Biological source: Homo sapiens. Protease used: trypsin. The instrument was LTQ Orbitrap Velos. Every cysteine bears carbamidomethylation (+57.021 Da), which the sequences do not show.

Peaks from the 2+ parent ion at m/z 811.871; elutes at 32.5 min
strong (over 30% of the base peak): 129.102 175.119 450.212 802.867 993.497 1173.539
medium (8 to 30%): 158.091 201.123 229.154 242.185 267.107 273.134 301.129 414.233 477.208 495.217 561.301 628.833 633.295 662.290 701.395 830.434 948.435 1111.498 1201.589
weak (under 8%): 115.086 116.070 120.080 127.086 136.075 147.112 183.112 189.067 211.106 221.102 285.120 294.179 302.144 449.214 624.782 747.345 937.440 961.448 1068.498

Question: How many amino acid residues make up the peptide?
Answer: 13 residues long.

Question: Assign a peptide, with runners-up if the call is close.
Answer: EVEHYFRPDMGSR, 0.99

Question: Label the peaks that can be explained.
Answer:
175.12: y1
450.21: y4
662.29: y6
633.30: y10^2
747.35: y12^2
495.22: b4
961.45: b7
1173.54: b9
158.09: y1-NH3
302.14: y3-NH3
948.44: y8-NH3
1111.50: y9-NH3
624.78: y10-NH3^2
211.11: b2-H2O
477.21: b4-H2O
201.12: a2
802.87: precursor-H2O^2
189.07: internal MG
267.11: internal EH
273.13: internal HY-CO
301.13: internal HY
120.08: imm F
136.08: imm Y

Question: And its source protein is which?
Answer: Collagen alpha-6(VI) chain (COL6A6, A6NMZ7), residues 1085 to 1097.

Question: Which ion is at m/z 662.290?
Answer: That peak, m/z 662.290, is y6: the last 6 residues (PDMGSR), charge 1+.